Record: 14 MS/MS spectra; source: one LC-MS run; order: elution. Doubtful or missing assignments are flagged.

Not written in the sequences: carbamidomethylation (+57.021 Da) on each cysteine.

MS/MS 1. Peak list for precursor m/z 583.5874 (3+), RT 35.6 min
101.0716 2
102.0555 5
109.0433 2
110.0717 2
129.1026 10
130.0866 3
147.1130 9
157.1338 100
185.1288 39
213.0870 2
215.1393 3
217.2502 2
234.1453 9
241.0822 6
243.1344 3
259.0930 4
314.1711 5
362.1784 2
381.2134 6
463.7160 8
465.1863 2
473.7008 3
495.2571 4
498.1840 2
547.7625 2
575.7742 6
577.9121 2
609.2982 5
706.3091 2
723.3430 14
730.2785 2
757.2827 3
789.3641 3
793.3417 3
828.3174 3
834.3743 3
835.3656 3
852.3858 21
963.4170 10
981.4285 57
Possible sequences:
#1 QEE[Dehydrated]EMQAKEEEMQK - 0.15
#2 QEEE[Dehydrated]MQAKEEEMQK - 0.15
#3 something else - 0.70
These differ only in where the modification sits.
Assigned peaks for the first candidate:
m/z 147.11: y1 +K
m/z 793.34: y6
m/z 498.18: b4
m/z 757.28: b6 +MQ
m/z 828.32: b7 +A
m/z 129.10: y1-H2O
m/z 130.09: y1-NH3
m/z 241.08: b2-NH3
m/z 101.07: a1
m/z 577.91: p-NH3^3
m/z 102.06: imm(E)

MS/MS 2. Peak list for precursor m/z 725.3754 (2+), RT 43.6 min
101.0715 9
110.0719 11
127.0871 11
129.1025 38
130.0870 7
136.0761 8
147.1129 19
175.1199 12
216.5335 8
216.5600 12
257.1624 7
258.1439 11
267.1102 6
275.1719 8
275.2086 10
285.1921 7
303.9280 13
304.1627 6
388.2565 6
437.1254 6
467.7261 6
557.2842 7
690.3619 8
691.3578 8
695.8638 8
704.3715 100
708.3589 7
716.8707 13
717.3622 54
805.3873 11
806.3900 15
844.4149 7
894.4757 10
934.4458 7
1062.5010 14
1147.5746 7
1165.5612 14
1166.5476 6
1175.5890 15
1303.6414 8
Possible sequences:
#1 RQEYLDQ[Deamidated]QLQK - 0.90
#2 RQEYLDQQ[Deamidated]LQK - 0.10
These differ only in where the modification sits.
Modifications: deamidation on Q7; Theoretical neutral mass: 1448.7260 Da
Assigned peaks for the first candidate:
m/z 147.11: y1 +K
m/z 275.17: y2 +Q
m/z 388.26: y3 +L
m/z 1165.56: y9
m/z 690.36: b5
m/z 805.39: b6 +D
m/z 934.45: b7 +Q[Deamidated]
m/z 467.73: b7^2
m/z 1062.50: b8 +Q
m/z 1175.59: b9 +L
m/z 1303.64: b10 +Q
m/z 129.10: y1-H2O
m/z 130.09: y1-NH3
m/z 257.16: y2-H2O
m/z 258.14: y2-NH3
m/z 1147.57: y9-H2O
m/z 716.87: p-NH3^2
m/z 101.07: imm(Q)
m/z 136.08: imm(Y)

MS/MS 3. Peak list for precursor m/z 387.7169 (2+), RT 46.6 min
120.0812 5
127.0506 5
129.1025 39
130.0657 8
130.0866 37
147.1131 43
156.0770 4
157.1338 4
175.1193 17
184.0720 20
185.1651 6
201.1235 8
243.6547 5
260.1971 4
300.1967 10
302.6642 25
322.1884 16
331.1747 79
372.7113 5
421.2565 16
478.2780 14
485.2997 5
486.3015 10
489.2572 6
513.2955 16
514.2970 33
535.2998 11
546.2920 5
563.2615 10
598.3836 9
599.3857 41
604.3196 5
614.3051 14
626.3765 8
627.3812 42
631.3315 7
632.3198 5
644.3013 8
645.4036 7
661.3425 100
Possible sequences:
#1 IGS[Dehydrated]GGVFR - 0.90
Modifications: dehydration on S3; Theoretical neutral mass: 773.4184 Da; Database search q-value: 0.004
Assigned peaks:
m/z 175.12: y1 +R
m/z 322.19: y2 +F
m/z 421.26: y3 +V
m/z 478.28: y4 +G
m/z 535.30: y5 +G
m/z 604.32: y6 +S[Dehydrated]
m/z 302.66: y6^2
m/z 661.34: y7 +G
m/z 331.17: y7^2
m/z 127.05: GS[Dehydrated] internal
m/z 184.07: GS[Dehydrated]G internal
m/z 120.08: imm(F)

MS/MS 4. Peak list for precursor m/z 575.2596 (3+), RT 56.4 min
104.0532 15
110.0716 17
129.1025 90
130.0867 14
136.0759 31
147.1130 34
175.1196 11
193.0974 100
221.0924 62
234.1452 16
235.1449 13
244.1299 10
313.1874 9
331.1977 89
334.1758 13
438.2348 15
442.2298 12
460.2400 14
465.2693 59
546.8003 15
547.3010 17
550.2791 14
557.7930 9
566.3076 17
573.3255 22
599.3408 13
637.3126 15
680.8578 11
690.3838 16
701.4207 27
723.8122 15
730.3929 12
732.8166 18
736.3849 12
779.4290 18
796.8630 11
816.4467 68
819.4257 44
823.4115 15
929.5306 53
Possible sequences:
#1 MKEEMDHSVSPFMR - 0.90
Modifications: none; Theoretical neutral mass: 1722.7528 Da; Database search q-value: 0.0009
Assigned peaks:
m/z 175.12: y1 +R
m/z 550.28: y4 +PFM
m/z 637.31: y5 +S
m/z 736.38: y6 +V
m/z 823.41: y7 +S
m/z 732.82: y12^2
m/z 796.86: y13^2 +K
m/z 723.81: y12-H2O^2
m/z 104.05: imm(M)
m/z 110.07: imm(H)

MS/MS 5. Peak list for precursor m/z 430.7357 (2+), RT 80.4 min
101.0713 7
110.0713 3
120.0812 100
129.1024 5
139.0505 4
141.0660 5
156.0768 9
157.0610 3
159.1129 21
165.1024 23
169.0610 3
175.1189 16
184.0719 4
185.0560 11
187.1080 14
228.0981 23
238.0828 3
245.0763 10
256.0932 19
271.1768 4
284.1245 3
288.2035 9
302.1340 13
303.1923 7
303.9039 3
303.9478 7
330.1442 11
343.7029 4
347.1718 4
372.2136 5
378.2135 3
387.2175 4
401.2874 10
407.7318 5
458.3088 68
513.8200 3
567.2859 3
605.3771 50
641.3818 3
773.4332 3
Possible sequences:
#1 D[Dehydrated]SAFGLLR - 0.55
#2 DS[Dehydrated]AFGLLR - 0.30
#3 something else - 0.15
These differ only in where the modification sits.
Assigned peaks for the first candidate:
m/z 175.12: y1 +R
m/z 288.20: y2 +L
m/z 401.29: y3 +L
m/z 458.31: y4 +G
m/z 605.38: y5 +F
m/z 303.19: y5^2
m/z 185.06: b2 +D[Dehydrated]S
m/z 256.09: b3 +A
m/z 271.18: y2-NH3
m/z 238.08: b3-H2O
m/z 157.06: a2
m/z 228.10: a3
m/z 120.08: imm(F)

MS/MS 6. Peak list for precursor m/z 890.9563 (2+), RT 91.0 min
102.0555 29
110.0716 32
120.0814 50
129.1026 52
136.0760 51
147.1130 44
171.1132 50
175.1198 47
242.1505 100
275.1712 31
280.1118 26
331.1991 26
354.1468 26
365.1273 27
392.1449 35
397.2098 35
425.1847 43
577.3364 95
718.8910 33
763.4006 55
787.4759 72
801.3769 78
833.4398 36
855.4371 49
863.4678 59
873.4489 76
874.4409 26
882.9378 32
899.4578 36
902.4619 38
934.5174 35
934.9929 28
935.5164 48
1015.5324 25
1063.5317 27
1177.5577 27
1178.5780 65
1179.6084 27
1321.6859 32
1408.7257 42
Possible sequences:
#1 VAAMSGTN[Deamidated]NFPLPYGIK - 0.50
#2 VAAMSGTNN[Deamidated]FPLPYGIK - 0.30
#3 something else - 0.20
These differ only in where the modification sits.
Assigned peaks for the first candidate:
m/z 147.11: y1 +K
m/z 577.34: y5
m/z 787.48: y7 +PL
m/z 1321.69: y12
m/z 1408.73: y13 +S
m/z 171.11: b2 +VA
m/z 242.15: b3 +A
m/z 129.10: y1-H2O
m/z 120.08: imm(F)
m/z 136.08: imm(Y)

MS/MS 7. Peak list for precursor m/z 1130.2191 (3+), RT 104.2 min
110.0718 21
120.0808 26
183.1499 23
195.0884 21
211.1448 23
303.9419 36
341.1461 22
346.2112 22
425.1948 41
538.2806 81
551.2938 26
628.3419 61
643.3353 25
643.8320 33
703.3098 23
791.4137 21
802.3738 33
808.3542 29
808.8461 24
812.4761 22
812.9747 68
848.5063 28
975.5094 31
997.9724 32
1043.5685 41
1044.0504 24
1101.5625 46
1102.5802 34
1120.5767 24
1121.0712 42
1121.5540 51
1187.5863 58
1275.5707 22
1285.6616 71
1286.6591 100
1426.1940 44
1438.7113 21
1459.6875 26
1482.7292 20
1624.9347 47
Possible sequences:
#1 HGMVIPSMYNNLGLFINHYPN[Deamidated]GVVTVNCAR - 0.60
#2 something else - 0.40
Assigned peaks:
m/z 975.51: y9
m/z 1187.59: y11 +PN[Deamidated]
m/z 1426.19: y25^2
m/z 1482.73: y26^2 +I
m/z 195.09: b2 +HG
m/z 425.19: b4 +MV
m/z 538.28: b5 +I
m/z 1121.07: y20-H2O^2
m/z 1121.55: y20-NH3^2
m/z 110.07: imm(H)
m/z 120.08: imm(F)

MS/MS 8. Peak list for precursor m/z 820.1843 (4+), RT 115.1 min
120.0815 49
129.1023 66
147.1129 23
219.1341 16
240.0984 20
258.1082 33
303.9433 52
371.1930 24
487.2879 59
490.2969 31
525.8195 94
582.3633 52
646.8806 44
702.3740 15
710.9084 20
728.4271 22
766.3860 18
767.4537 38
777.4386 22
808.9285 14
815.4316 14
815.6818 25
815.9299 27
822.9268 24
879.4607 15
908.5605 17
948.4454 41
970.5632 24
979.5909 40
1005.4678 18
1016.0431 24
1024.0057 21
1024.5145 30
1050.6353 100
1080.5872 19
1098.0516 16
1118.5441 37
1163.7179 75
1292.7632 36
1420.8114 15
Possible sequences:
#1 QLKEAQVQYPLQTFAIGM[Oxidation]EDSPDLLAARK at M+1 - 0.25
#2 NNLTAPVSKTIFHDITRLHLDDGLINCAK at M+1 - 0.10
#3 something else - 0.65
More than one peptide fits the precursor and some of the fragments.
Assigned peaks for the first candidate:
m/z 147.11: y1 +K
m/z 970.56: y9
m/z 766.39: y14^2
m/z 129.10: y1-H2O
m/z 815.43: p-H2O^4
m/z 815.68: p-NH3^4
m/z 120.08: imm(F)
m/z 815.93: p-NH3^4 M+1

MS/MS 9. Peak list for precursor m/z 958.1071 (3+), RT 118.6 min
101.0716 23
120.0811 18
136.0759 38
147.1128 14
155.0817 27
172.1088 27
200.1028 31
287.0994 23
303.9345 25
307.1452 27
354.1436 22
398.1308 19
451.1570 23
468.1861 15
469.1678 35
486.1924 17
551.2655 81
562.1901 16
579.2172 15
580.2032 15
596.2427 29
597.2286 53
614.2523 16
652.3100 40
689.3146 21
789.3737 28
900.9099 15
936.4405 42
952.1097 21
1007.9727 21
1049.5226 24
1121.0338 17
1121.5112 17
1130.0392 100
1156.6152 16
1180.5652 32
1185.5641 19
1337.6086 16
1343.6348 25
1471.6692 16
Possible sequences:
#1 QAGNN[Deamidated]QPFTLDDVQYMIFHTPFCK - 0.50
#2 QAGN[Deamidated]NQPFTLDDVQYMIFHTPFCK - 0.45
These differ only in where the modification sits.
Assigned peaks for the first candidate:
m/z 147.11: y1 +K
m/z 307.15: y2 +C
m/z 551.27: y4 +PF
m/z 652.31: y5 +T
m/z 789.37: y6 +H
m/z 936.44: y7 +F
m/z 1049.52: y8 +I
m/z 1180.57: y9 +M
m/z 1343.63: y10 +Y
m/z 900.91: y14^2
m/z 1007.97: y16^2 +TL
m/z 1130.04: y18^2 +PF
m/z 200.10: b2 +QA
m/z 486.19: b5 +GNN[Deamidated]
m/z 614.25: b6 +Q
m/z 1121.03: y18-H2O^2
m/z 1121.51: y18-NH3^2
m/z 1185.56: y19-NH3^2
m/z 354.14: b4-NH3
m/z 468.19: b5-H2O
m/z 469.17: b5-NH3
m/z 596.24: b6-H2O
m/z 597.23: b6-NH3
m/z 101.07: a1
m/z 172.11: a2
m/z 952.11: p-H2O^3
m/z 287.10: GNN[Deamidated] internal
m/z 689.31: PFTLDD internal
m/z 120.08: imm(F)
m/z 136.08: imm(Y)

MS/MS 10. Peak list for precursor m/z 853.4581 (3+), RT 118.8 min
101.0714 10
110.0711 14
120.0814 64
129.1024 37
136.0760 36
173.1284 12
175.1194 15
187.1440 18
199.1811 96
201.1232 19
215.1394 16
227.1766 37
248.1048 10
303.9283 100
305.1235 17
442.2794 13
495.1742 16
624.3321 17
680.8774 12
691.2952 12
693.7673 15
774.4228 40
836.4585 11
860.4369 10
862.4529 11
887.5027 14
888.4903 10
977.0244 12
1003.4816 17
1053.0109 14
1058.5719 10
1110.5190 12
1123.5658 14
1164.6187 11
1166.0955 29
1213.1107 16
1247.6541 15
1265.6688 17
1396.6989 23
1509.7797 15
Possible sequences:
#1 IISEYDITLIMTYIEENKLQK at M+1 - 0.90
Modifications: none; Theoretical neutral mass: 2556.3397 Da; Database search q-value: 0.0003
Assigned peaks:
m/z 888.49: y7
m/z 1164.62: y9 +YI
m/z 1265.67: y10 +T
m/z 1396.70: y11 +M
m/z 1509.78: y12 +I
m/z 862.45: y14^2 +TL
m/z 1166.10: y19^2
m/z 227.18: b2 +II
m/z 129.10: y1-H2O
m/z 1247.65: y10-H2O
m/z 624.33: y10-H2O^2
m/z 199.18: a2
m/z 101.07: imm(Q)
m/z 136.08: imm(Y)

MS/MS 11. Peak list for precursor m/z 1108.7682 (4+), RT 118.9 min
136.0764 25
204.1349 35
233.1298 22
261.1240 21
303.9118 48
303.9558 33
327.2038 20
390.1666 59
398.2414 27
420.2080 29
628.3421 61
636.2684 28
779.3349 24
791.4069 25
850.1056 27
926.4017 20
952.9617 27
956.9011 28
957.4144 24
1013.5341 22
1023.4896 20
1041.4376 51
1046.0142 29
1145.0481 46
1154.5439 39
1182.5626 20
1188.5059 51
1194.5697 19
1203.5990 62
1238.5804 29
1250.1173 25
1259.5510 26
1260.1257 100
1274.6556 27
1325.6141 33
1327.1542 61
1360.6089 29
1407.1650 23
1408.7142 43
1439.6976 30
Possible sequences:
#1 SNECKADIELFVNRLDSVESVLPYEYTAFDFCQASEGK at M+1 - 0.90
Modifications: only the fixed ones; Theoretical neutral mass: 4430.0359 Da; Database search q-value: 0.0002
Assigned peaks:
m/z 204.13: y2 +GK
m/z 420.21: y4 +SE
m/z 779.33: y7 +CQA
m/z 390.17: y7^2
m/z 926.40: y8 +F
m/z 1041.44: y9 +D
m/z 1188.51: y10 +F
m/z 1259.55: y11 +A
m/z 1360.61: y12 +T
m/z 956.90: y16^2
m/z 952.96: b16^2
m/z 1046.01: b18^2 +SV
m/z 1203.60: b21^2 +ESV
m/z 1260.13: b22^2 +L
m/z 1145.05: b20-H2O^2
m/z 1194.57: b21-H2O^2
m/z 233.13: PY-CO internal
m/z 261.12: PY internal
m/z 136.08: imm(Y)

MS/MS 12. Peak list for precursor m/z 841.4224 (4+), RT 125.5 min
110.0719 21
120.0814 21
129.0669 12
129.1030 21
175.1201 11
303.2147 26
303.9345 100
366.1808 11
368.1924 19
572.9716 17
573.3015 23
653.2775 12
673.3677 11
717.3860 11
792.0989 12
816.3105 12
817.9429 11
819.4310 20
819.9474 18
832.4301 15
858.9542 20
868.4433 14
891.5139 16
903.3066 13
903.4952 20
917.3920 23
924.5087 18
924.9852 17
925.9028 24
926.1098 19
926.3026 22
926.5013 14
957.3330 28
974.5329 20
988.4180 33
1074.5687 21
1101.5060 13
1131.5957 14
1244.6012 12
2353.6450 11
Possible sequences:
#1 HDLINQLQHN[Deamidated]HALVTLVAENLATYMESMR - 0.35
#2 HDLIN[Deamidated]QLQHNHALVTLVAENLATYMESMR - 0.35
#3 HDLINQLQ[Deamidated]HNHALVTLVAENLATYMESMR - 0.05
#4 HDLINQ[Deamidated]LQHNHALVTLVAENLATYMESMR - 0.05
#5 something else - 0.20
These differ only in where the modification sits.
Assigned peaks for the first candidate:
m/z 175.12: y1 +R
m/z 653.28: y5
m/z 917.39: y7 +TY
m/z 988.42: y8 +A
m/z 1101.51: y9 +L
m/z 366.18: b3 +HDL
m/z 868.44: b15^2
m/z 924.99: b16^2 +L
m/z 974.53: b17^2 +V
m/z 1074.57: b19^2 +AE
m/z 1131.60: b20^2 +N
m/z 110.07: imm(H)

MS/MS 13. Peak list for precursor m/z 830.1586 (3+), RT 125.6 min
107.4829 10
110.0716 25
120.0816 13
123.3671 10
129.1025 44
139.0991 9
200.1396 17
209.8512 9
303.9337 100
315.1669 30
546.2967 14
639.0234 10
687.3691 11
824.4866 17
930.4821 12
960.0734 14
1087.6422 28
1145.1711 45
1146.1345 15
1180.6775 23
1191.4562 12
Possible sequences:
#1 KAN[Deamidated]GVVQELTLTLQALGLPRPLR - 0.60
#2 something else - 0.40
Assigned peaks:
m/z 960.07: y17^2
m/z 1087.64: y20^2 +GVV
m/z 1145.17: y21^2 +N[Deamidated]
m/z 1180.68: y22^2 +A
m/z 200.14: b2 +KA
m/z 315.17: b3 +N[Deamidated]
m/z 824.49: p-NH3^3

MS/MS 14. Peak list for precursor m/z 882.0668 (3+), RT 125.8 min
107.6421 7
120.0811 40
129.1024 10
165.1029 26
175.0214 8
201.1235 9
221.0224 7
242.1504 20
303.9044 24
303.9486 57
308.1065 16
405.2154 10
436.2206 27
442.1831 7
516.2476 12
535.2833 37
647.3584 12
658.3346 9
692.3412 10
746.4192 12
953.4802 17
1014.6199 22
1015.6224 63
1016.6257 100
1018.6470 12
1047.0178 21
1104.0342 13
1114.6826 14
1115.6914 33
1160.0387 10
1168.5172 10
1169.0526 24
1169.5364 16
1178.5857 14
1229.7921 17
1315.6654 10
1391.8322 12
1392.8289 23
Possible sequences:
#1 FCEDWMQAFLHGAEAGNPFLFR at M+1 - 0.55
#2 something else - 0.45
Assigned peaks:
m/z 1315.67: y12
m/z 658.33: y12^2
m/z 953.48: y17^2
m/z 1104.03: y19^2 +DW
m/z 308.11: b2 +FC
m/z 1160.04: y20-NH3^2
m/z 120.08: imm(F)

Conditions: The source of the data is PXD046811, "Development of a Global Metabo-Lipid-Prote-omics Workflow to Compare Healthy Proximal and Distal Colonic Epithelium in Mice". The specimen is from Mus musculus. Conditions of this sample: genotype: wild type; health: healthy. The protease here was trypsin. The measurements used Q Exactive HF-X as the mass spectrometer and HCD for fragmentation.